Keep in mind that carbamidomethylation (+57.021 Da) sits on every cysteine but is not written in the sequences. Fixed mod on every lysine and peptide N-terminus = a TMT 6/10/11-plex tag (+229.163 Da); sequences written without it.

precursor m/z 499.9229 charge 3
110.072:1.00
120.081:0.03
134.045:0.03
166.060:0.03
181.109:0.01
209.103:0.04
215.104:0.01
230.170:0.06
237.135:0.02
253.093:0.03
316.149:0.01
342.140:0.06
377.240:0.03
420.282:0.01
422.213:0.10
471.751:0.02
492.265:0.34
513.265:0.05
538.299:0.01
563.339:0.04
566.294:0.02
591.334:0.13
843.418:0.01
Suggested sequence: FDVHDVTLHAD
Estimated confidence: 99%
Calculated monoisotopic mass: 1496.7462 Da; Precursor error: +0.4 ppm; Share of listed intensity explained: 96%; Backbone bonds with an ion: 7 of 10; Source protein: Elongation factor 2 (EEF2, P13639); Residues: 702-712; Organism: Homo sapiens; Termini: one end was not made by the enzyme; Order not shown by the fragments: H4-D5, T7-L8, H9-A10
Assignments: 110.072 imm(H); 120.081 imm(F); 134.045 y1; 181.109 int(HA-CO); 209.103 int(HA); 215.104 int(DV); 230.170 intact tag; 237.135 int(VH); 253.093 int(HD); 316.149 int(DVT); 342.140 y3; 377.240 b1; 422.213 b5++; 471.751 b6++; 492.265 b2; 513.265 b7-H2O++; 563.339 a3; 591.334 b3; 843.418 b5

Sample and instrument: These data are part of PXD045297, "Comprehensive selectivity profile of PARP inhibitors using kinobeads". Species: Homo sapiens. Digestion protease: trypsin.